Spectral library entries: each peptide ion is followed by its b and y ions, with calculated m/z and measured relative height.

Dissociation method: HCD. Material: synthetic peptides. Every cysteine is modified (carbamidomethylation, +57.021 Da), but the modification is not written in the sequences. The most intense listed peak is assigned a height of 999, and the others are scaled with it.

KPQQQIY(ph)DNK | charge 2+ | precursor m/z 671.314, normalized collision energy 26
147.113	130	y1
226.155	410	b2
261.156	999	y2
354.214	30	b3
376.183	90	y3
482.272	20	b4
558.740	30	y8++
607.266	599	y9++
610.331	80	b5
619.212	170	y4
723.415	240	b6
732.296	60	y5
966.444	150	b7
988.414	70	y7
1081.471	879	b8
1116.472	100	y8
1195.514	210	b9
1213.525	180	y9

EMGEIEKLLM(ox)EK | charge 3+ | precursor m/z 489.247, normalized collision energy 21
261.090	10	b2
268.641	20	y4++
325.183	10	y5++
389.231	60	y6++
423.191	60	y3
453.752	150	y7++
510.294	539	y8++
536.275	100	y4
574.815	60	y9++
603.326	999	y10++
649.359	40	y5
668.846	40	y11++

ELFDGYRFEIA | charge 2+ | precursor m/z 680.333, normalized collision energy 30
203.139	390	y2
243.134	669	b2
635.351	180	y5
798.414	130	y6
855.436	749	y7
881.415	120	b7
970.463	769	y8
1028.484	170	b8
1117.531	999	y9
1157.526	519	b9

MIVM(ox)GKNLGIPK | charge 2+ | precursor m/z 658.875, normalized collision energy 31
147.113	217	y1
244.166	999	y2
245.132	239	b2
344.200	65	b3
357.250	22	y3
414.271	43	y4
487.279	87	y9++
491.236	43	b4
536.813	239	y10++
593.355	65	y11++
790.395	22	b7
826.515	109	y8
960.501	65	b9
973.550	87	y9
1072.618	109	y10
1073.585	195	b10

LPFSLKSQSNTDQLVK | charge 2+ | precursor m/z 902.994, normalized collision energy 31
147.113	135	y1
211.144	192	b2
246.181	250	y2
358.213	77	b3
359.265	115	y3
445.245	307	b4
487.324	211	y4
558.329	135	b5
602.351	77	y5
624.333	115	y11++
659.836	96	b12++
680.875	38	y12++
686.424	307	b6
703.398	38	y6
723.865	423	b13++
724.391	327	y13++
780.407	288	b14++
797.925	211	y14++
817.441	115	y7
829.941	115	b15++
846.452	711	y15++
901.514	154	b8
904.473	250	y8
1032.532	135	y9
1102.589	115	b10
1119.564	999	y10
1247.659	538	y11
1318.664	211	b12
1360.743	135	y12
1446.722	58	b13
1447.775	154	y13
1559.806	96	b14
1594.844	135	y14
1658.875	38	b15

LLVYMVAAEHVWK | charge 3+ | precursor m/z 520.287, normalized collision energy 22
147.113	10	y1
227.175	300	b2
326.244	40	b3
333.192	20	y2
420.722	20	y7++
470.256	30	y8++
535.776	100	y9++
569.319	10	y4
617.308	360	y10++
666.842	999	y11++
698.362	20	y5
723.384	170	y12++
769.399	40	y6
840.436	100	y7
939.505	60	y8
1070.545	40	y9

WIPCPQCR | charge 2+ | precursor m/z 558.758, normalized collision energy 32
175.119	20	y1
280.634	20	y4++
300.171	50	b2
360.649	40	y5++
409.176	430	y6++
463.208	10	y3
465.718	10	y7++
560.261	549	y4
720.292	110	y5
817.344	999	y6
930.428	20	y7

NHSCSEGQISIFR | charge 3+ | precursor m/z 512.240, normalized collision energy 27
175.119	70	y1
252.109	80	b2
318.197	70	y5++
322.187	100	y2
358.127	40	b6++
386.638	50	b7++
435.271	160	y3
450.667	70	b8++
499.172	70	b4
522.303	999	y4
586.204	100	b5
635.388	529	y5
715.246	260	b6
763.446	40	y6
772.268	90	b7
820.468	90	y7
900.326	480	b8

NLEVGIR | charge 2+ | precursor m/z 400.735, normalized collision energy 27
175.119	80	y1
228.134	250	b2
288.203	20	y2
343.713	20	y6++
345.224	300	y3
357.177	110	b3
444.293	529	y4
573.336	999	y5
686.420	50	y6

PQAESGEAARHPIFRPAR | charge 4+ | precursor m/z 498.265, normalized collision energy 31
175.119	30	y1
226.119	150	b2
297.156	30	b3
343.209	20	y3
428.761	40	y7++
431.255	60	y11+++
493.276	20	y13+++
497.291	30	y8++
499.239	10	b10++
522.287	160	y14+++
565.301	160	y15+++
588.980	999	y16+++
605.980	10	b17+++
631.666	420	y17+++
782.926	30	y14++
847.448	20	y15++

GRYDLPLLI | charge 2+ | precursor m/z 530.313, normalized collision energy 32
132.102	130	y1
245.186	190	y2
303.156	20	b5++
351.682	330	b6++
408.224	110	b7++
455.323	10	y4
464.766	20	b8++
492.220	140	b4
605.304	320	b5
702.357	40	b6
815.441	999	b7
928.525	210	b8

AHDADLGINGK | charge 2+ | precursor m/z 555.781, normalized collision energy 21
147.113	20	y1
204.134	60	y2
209.103	869	b2
318.177	110	y3
324.130	190	b3
395.167	70	b4
431.261	20	y4
488.283	100	y5
510.194	170	b5
520.262	460	y10++
601.367	190	y6
623.278	90	b6
680.300	50	b7
716.394	110	y7
787.431	220	y8
793.384	100	b8
902.458	999	y9
907.427	60	b9
964.448	20	b10